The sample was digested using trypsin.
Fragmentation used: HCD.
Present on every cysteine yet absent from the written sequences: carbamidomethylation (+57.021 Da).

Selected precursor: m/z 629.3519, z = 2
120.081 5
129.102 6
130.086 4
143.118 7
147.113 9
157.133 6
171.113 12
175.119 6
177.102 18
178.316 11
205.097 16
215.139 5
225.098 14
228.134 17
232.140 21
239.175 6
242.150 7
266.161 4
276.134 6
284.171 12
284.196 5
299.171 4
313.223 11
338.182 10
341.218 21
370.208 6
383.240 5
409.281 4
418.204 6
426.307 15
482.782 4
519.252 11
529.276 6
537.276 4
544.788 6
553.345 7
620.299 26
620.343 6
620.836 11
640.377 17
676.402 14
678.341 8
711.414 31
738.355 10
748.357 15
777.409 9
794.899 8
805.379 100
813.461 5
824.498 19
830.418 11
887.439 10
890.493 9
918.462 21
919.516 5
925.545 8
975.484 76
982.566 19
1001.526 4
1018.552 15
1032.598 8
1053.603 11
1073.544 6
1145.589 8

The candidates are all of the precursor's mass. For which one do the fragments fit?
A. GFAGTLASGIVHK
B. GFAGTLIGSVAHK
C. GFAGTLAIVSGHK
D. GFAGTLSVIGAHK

The peptide is GFAGTLASGIVHK (A). Matched b and y ions per candidate: 12 for A, 9 for B, 10 for C and 9 for D.

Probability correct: 0.99
Assigned peaks: imm. F (120.081); y1-H2O+ (129.102); y1-NH3+ (130.086); y1+ (147.113); a2+ (177.102); b2+ (205.097); y2-H2O+ (266.161); b3+ (276.134); y2+ (284.171); y3+ (383.240); y10-H2O++ (482.782); b6-H2O+ (529.276); y5+ (553.345); precursor-H2O++ (620.343); precursor-NH3++ (620.836); y6+ (640.377); y7+ (711.414); y8+ (824.498); y9+ (925.545); y10+ (982.566); y11+ (1053.603)
Likely co-fragmented peptide: LGIGLGQTTADGR [z=2] - b2+ (171.113); y1+ (175.119); y2+ (232.140); b3+ (284.196); b4+ (341.218); y4+ (418.204); y5+ (519.252); y6+ (620.299); y7+ (748.357); y8+ (805.379); y9+ (918.462); y10+ (975.484); y12+ (1145.589)